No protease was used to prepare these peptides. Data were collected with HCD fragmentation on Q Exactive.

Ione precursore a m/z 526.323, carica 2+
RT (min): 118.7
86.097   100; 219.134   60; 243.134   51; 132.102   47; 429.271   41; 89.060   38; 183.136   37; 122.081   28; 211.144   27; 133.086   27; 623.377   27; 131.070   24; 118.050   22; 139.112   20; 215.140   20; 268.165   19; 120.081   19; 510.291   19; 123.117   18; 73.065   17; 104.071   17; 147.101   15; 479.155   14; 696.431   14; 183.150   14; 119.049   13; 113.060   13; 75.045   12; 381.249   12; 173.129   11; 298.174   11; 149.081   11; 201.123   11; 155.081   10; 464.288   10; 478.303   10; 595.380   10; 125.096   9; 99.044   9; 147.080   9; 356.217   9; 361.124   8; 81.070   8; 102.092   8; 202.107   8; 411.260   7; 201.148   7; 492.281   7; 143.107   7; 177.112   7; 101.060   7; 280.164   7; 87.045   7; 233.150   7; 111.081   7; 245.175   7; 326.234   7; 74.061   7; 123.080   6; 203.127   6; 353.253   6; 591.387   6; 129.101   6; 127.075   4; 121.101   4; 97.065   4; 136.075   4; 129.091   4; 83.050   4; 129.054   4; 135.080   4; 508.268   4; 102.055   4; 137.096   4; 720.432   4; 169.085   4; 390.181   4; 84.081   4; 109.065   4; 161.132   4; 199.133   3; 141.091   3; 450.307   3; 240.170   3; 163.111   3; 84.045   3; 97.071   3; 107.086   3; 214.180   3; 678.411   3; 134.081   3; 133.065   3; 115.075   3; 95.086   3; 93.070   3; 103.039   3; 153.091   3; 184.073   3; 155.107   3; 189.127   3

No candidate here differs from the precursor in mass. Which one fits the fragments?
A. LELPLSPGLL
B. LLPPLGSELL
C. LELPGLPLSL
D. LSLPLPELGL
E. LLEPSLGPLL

Candidate C. The b and y ions that match come to 4 for A, 3 for B, 9 for C, 4 for D and 3 for E.

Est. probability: 99%
Peaks accounted for: y1+ at 132.102 | y2+ at 219.134 | y4+ at 429.271 | y7+ at 696.431 | b2+ at 243.134 | b3+ at 356.217 | b5+ at 510.291 | b6+ at 623.377 | b7+ at 720.432 | y2-H2O+ at 201.123 | y4-H2O+ at 411.260 | b5-H2O+ at 492.281 | a2+ at 215.140 | a6+ at 595.380 | internal LPG at 268.165 | internal PLS-H2O at 280.164 | internal PLS at 298.174 | internal LPGL at 381.249 | internal PGLPL at 478.303 | imm. E-H2O at 84.045 | imm. L/I at 86.097 | imm. E at 102.055